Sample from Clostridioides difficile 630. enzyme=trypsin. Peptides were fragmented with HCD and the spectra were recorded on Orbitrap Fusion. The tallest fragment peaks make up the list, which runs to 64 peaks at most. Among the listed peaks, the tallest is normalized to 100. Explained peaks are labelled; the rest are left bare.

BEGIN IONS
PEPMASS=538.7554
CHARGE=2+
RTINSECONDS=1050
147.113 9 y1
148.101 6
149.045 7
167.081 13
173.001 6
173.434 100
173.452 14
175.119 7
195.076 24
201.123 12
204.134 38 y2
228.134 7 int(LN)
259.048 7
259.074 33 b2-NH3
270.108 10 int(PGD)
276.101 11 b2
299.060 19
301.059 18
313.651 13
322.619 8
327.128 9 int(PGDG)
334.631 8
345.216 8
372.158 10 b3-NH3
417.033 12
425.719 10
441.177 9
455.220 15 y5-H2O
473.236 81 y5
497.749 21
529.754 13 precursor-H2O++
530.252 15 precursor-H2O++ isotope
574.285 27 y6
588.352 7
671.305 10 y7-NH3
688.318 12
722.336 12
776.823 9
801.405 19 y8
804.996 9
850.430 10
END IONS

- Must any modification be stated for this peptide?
  Yes, modified as follows: oxidation on M2.

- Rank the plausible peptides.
  QM[+15.9949]LNTPGDGK
Estimated probability: 0.99

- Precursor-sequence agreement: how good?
  Expected m/z 538.7557; deviation -0.5 ppm.

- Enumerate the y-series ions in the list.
  y1, y2, y5, y6 and y8.

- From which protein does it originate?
  DNA mismatch repair protein MutL (mutL, Q187T7), residues 196 to 205.